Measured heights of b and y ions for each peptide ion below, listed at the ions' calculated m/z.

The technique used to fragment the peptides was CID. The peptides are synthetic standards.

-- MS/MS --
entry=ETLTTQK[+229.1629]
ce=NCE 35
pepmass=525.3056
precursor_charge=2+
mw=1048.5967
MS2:
> {231.098, 0.03} (b2)
> {344.182, 0.09} (b3)
> {353.718, 0.17} (y4^2)
> {376.276, 0.93} (y1)
> {410.260, 0.33} (y5^2)
> {445.229, 0.16} (b4)
> {460.784, 0.04} (y6^2)
> {504.334, 1.00} (y2)
> {546.277, 0.08} (b5)
> {605.382, 0.59} (y3)
> {674.336, 0.14} (b6)
> {706.430, 0.34} (y4)
> {819.514, 0.06} (y5)

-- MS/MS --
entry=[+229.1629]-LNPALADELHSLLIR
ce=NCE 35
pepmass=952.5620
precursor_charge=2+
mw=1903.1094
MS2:
> {343.254, 0.16} (b1)
> {401.287, 0.03} (y3)
> {457.297, 0.28} (b2)
> {490.798, 0.02} (y8^2)
> {514.371, 0.01} (y4)
> {554.350, 0.04} (b3)
> {583.830, 0.02} (y10^2)
> {601.403, 0.07} (y5)
> {625.387, 0.13} (b4)
> {652.364, 0.05} (b10^2)
> {695.880, 0.13} (b11^2)
> {724.417, 0.01} (y13^2)
> {738.471, 0.23} (b5)
> {752.422, 0.07} (b12^2)
> {781.438, 0.05} (y14^2)
> {808.964, 0.06} (b13^2)
> {809.508, 0.11} (b6)
> {851.546, 0.18} (y7)
> {865.506, 0.05} (b14^2)
> {924.535, 1.00} (b7)
> {980.589, 0.32} (y8)
> {1053.578, 0.09} (b8)
> {1095.616, 0.13} (y9)
> {1166.662, 0.26} (b9)
> {1279.737, 0.11} (y11)
> {1303.721, 0.05} (b10)
> {1350.774, 0.05} (y12)
> {1447.827, 0.44} (y13)
> {1503.837, 0.02} (b12)
> {1561.870, 0.24} (y14)
> {1616.921, 0.03} (b13)
> {1730.005, 0.03} (b14)

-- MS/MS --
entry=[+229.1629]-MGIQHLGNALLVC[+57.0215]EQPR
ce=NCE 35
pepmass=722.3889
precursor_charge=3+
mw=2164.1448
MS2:
> {272.172, 0.04} (y2)
> {398.720, 0.22} (b5^2)
> {400.230, 0.06} (y3)
> {418.232, 0.02} (b2)
> {455.263, 0.19} (b6^2)
> {483.773, 0.10} (b7^2)
> {507.774, 0.02} (y8^2)
> {529.273, 0.08} (y4)
> {531.316, 0.05} (b3)
> {540.795, 0.21} (b8^2)
> {543.292, 0.01} (y9^2)
> {576.313, 0.86} (b9^2)
> {600.314, 0.01} (y10^2)
> {628.824, 0.04} (y11^2)
> {632.855, 0.69} (b10^2)
> {659.375, 0.31} (b4)
> {685.366, 0.07} (y12^2)
> {689.304, 1.00} (y5)
> {738.932, 0.10} (b12^2)
> {753.896, 0.06} (y13^2)
> {788.372, 0.37} (y6)
> {796.434, 0.16} (b5)
> {818.947, 0.07} (b13^2)
> {874.467, 0.02} (y15^2)
> {883.468, 0.12} (b14^2)
> {901.456, 0.39} (y7)
> {902.978, 0.16} (y16^2)
> {909.518, 0.03} (b6)
> {947.497, 0.15} (b15^2)
> {966.539, 0.02} (b7)
> {996.024, 0.02} (b16^2)
> {1014.540, 0.22} (y8)
> {1085.577, 0.08} (y9)
> {1151.619, 0.01} (b9)
> {1199.620, 0.07} (y10)
> {1256.642, 0.18} (y11)
> {1369.726, 0.03} (y12)

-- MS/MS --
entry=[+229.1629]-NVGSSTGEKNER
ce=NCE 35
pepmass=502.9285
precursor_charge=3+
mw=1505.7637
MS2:
> {175.119, 0.18} (y1)
> {209.606, 0.01} (y3^2)
> {304.162, 0.06} (y2)
> {338.175, 0.22} (y5^2)
> {344.213, 0.03} (b1)
> {366.685, 0.02} (y6^2)
> {417.209, 0.25} (y7^2)
> {418.204, 0.08} (y3)
> {443.282, 0.05} (b2)
> {460.725, 0.11} (y8^2)
> {532.752, 0.09} (y10^2)
> {545.291, 0.42} (b9^2)
> {546.299, 0.37} (y4)
> {582.286, 0.02} (y11^2)
> {587.335, 0.02} (b4)
> {602.312, 0.36} (b10^2)
> {666.833, 1.00} (b11^2)
> {674.367, 0.07} (b5)
> {675.342, 0.38} (y5)
> {775.415, 0.04} (b6)
> {832.436, 0.03} (b7)
> {833.411, 0.01} (y7)
> {961.479, 0.01} (b8)

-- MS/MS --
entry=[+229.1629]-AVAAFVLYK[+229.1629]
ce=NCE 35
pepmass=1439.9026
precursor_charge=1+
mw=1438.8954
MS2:
> {400.276, 0.02} (b2)
> {471.313, 0.17} (b3)
> {539.339, 0.19} (y2)
> {542.350, 0.33} (b4)
> {652.423, 0.27} (y3)
> {689.418, 0.67} (b5)
> {751.492, 0.15} (y4)
> {788.487, 0.91} (b6)
> {898.560, 0.17} (y5)
> {901.571, 1.00} (b7)
> {969.597, 0.17} (y6)
> {1040.634, 0.19} (y7)
> {1064.634, 0.38} (b8)
> {1139.703, 0.17} (y8)

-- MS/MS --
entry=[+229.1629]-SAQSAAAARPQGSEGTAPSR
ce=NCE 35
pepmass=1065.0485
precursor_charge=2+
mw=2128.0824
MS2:
> {317.202, 0.05} (b1)
> {430.241, 0.11} (y4)
> {516.298, 0.09} (b3)
> {543.762, 0.14} (y11^2)
> {588.310, 0.74} (y6)
> {603.330, 0.26} (b4)
> {663.360, 0.20} (b12^2)
> {674.367, 0.38} (b5)
> {717.353, 0.06} (y7)
> {728.369, 0.19} (y15^2)
> {745.404, 0.85} (b6)
> {771.397, 0.23} (b14^2)
> {799.908, 0.26} (b15^2)
> {816.441, 0.30} (b7)
> {850.432, 0.25} (b16^2)
> {861.406, 0.13} (y9)
> {885.950, 0.26} (b17^2)
> {887.478, 0.18} (b8)
> {934.477, 0.05} (b18^2)
> {977.993, 0.14} (b19^2)
> {1043.579, 1.00} (b9)
> {1086.517, 0.89} (y11)
> {1268.691, 0.29} (b11)
> {1384.693, 0.19} (y14)
> {1412.744, 0.14} (b13)
> {1541.787, 0.79} (b14)
> {1741.858, 0.05} (y18)
> {1770.893, 0.16} (b17)
> {1954.978, 0.10} (b19)

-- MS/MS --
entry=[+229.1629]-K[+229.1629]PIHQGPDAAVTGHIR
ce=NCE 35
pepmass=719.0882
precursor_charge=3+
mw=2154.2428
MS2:
> {288.203, 0.02} (y2)
> {294.218, 0.05} (b1^2)
> {342.744, 0.04} (b2^2)
> {399.286, 0.13} (b3^2)
> {412.741, 0.02} (y8^2)
> {425.262, 0.02} (y3)
> {467.816, 0.45} (b4^2)
> {482.283, 0.08} (y4)
> {518.780, 0.07} (y10^2)
> {531.845, 1.00} (b5^2)
> {547.291, 0.04} (y11^2)
> {560.356, 0.37} (b6^2)
> {583.331, 0.19} (y5)
> {587.428, 0.43} (b1)
> {608.882, 0.05} (b7^2)
> {611.320, 0.04} (y12^2)
> {666.395, 0.71} (b8^2)
> {679.850, 0.19} (y13^2)
> {682.399, 0.17} (y6)
> {684.481, 0.04} (b2)
> {701.914, 0.62} (b9^2)
> {736.392, 0.03} (y14^2)
> {737.433, 0.23} (b10^2)
> {753.437, 0.21} (y7)
> {784.918, 0.24} (y15^2)
> {786.967, 0.18} (b11^2)
> {797.565, 0.18} (b3)
> {824.474, 0.71} (y8)
> {837.491, 0.03} (b12^2)
> {866.001, 0.13} (b13^2)
> {934.624, 0.47} (b4)
> {939.501, 0.06} (y9)
> {991.073, 0.14} (b15^2)
> {1036.553, 0.36} (y10)
> {1062.682, 0.03} (b5)
> {1093.575, 0.69} (y11)
> {1119.704, 0.02} (b6)
> {1221.633, 0.07} (y12)
> {1358.692, 0.04} (y13)
> {1568.829, 0.06} (y15)

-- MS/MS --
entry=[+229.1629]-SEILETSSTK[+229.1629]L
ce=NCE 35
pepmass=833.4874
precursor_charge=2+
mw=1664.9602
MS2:
> {317.202, 0.14} (b1)
> {446.245, 0.84} (b2)
> {489.360, 0.23} (y2)
> {559.329, 0.75} (b3)
> {590.407, 0.20} (y3)
> {672.413, 0.62} (b4)
> {675.390, 0.03} (y10^2)
> {677.440, 0.33} (y4)
> {764.472, 0.52} (y5)
> {767.940, 1.00} (b10^2)
> {801.456, 0.90} (b5)
> {865.519, 0.89} (y6)
> {902.503, 0.30} (b6)
> {989.535, 0.14} (b7)
> {994.562, 0.74} (y7)
> {1076.567, 0.07} (b8)
> {1107.646, 0.84} (y8)
> {1177.615, 0.07} (b9)
> {1220.730, 0.41} (y9)
> {1349.773, 0.14} (y10)

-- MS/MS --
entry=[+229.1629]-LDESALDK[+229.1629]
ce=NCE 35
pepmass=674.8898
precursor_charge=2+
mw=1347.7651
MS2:
> {343.254, 0.12} (b1)
> {376.276, 0.93} (y1)
> {458.281, 0.60} (b2)
> {491.303, 0.13} (y2)
> {587.324, 0.29} (b3)
> {604.387, 0.12} (y3)
> {745.393, 0.17} (b5)
> {762.456, 0.27} (y5)
> {858.477, 0.15} (b6)
> {891.498, 0.41} (y6)
> {973.504, 1.00} (b7)
> {1006.525, 0.24} (y7)

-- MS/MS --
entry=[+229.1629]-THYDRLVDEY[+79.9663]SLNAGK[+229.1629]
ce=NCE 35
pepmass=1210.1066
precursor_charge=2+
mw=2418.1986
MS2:
> {376.276, 0.03} (y1)
> {433.297, 0.08} (y2)
> {468.277, 0.03} (b2)
> {504.334, 0.06} (y3)
> {618.377, 0.07} (y4)
> {631.340, 0.03} (b3)
> {731.461, 0.03} (y5)
> {746.367, 0.42} (b4)
> {801.364, 0.01} (b10^2)
> {818.493, 0.05} (y6)
> {837.427, 0.04} (y12^2)
> {902.468, 0.07} (b5)
> {958.443, 0.02} (b13^2)
> {976.472, 0.01} (y14^2)
> {993.962, 0.04} (b14^2)
> {1015.552, 0.05} (b6)
> {1022.472, 0.02} (b15^2)
> {1045.001, 0.08} (y15^2)
> {1061.523, 0.10} (y7)
> {1114.621, 0.20} (b7)
> {1190.566, 0.15} (y8)
> {1229.648, 1.00} (b8)
> {1305.593, 0.15} (y9)
> {1358.690, 0.09} (b9)
> {1404.661, 0.05} (y10)
> {1517.745, 0.06} (y11)
> {1601.720, 0.01} (b10)
> {1673.846, 0.22} (y12)
> {1788.873, 0.01} (y13)
> {1801.836, 0.02} (b12)
> {1915.879, 0.04} (b13)
> {1951.936, 0.01} (y14)
> {1986.916, 0.03} (b14)